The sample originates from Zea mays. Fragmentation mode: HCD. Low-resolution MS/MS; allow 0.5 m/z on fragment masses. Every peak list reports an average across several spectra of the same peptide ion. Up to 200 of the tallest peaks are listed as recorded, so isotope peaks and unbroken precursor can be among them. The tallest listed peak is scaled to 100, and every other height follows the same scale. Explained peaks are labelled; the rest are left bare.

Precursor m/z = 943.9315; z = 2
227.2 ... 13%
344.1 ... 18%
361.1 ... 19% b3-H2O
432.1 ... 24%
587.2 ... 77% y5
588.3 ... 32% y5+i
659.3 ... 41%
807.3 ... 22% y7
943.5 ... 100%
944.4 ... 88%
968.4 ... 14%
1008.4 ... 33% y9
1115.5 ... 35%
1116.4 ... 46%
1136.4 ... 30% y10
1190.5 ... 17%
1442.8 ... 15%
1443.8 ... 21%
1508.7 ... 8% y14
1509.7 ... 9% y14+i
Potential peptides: {"AM[+15.9949]C[+57.0215]SLATQNSGYPMLAR": "probable, 90%"}
Mods: oxidation on M2 and carbamidomethylation on C3
Molecular formula: C77H127N23O26S3
Calculated monoisotopic mass: 1885.8485 Da